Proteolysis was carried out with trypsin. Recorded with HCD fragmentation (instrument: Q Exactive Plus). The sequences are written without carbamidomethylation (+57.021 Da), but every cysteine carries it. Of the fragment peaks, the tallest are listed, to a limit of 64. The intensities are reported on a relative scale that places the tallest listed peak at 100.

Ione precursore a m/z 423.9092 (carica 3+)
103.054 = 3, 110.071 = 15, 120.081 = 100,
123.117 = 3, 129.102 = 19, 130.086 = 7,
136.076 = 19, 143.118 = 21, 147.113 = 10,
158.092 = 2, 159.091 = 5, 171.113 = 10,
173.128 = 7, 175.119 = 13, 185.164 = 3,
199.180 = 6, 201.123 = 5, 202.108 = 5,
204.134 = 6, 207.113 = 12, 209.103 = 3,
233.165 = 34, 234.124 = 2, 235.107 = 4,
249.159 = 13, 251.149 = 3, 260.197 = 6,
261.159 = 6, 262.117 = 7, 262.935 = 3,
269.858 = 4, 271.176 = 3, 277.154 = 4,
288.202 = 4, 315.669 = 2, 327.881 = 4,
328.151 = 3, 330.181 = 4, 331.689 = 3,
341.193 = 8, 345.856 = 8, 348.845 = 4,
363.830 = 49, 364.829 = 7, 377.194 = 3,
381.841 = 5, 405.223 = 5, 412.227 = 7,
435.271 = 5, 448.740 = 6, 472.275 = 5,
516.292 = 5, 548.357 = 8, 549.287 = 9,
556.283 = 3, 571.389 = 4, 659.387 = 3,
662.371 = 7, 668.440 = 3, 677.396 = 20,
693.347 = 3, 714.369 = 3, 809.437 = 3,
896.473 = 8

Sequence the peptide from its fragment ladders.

Precursor m/z 423.9092 at 3+ works out to 1268.706 Da neutral mass.

y ions, from the C-terminus, starting at water plus a proton (19.018):
y1 147.113: +128.095 = K
y2 204.134: +57.021 = G
y3 341.193: +137.059 = H
y4 412.227: +71.034 = A
y5 549.287: +137.060 = H
y6 662.371: +113.084 = L/I
y7 809.437: +147.066 = F
y8 896.473: +87.036 = S
The whole peptide (MH+) lies 373.24 above the last y ion, matching an unresolved gap

These steps get as far as {373.24}SFLHAHGK, leaving the gaps open. Each L may be isoleucine.

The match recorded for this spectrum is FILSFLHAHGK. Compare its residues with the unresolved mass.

373.24 Da is FIL, whose residues add up to 373.237.
Calculated mass 1268.703 Da; observed 1268.706 Da.

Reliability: very high
Annotation:
147.113,y1 +K
204.134,y2 +G
341.193,y3 +H
412.227,y4 +A
549.287,y5 +H
662.371,y6 +L
331.689,y6++
809.437,y7 +F
405.223,y7++
896.473,y8 +S
448.740,y8++
261.159,b2 +FI
129.102,y1-H2O
130.086,y1-NH3
233.165,a2
173.128,LS-CO internal
201.123,LS internal
207.113,SF-CO internal
209.103,HA internal
235.107,SF internal
251.149,LH internal
110.071,Imm-H
120.081,Imm-F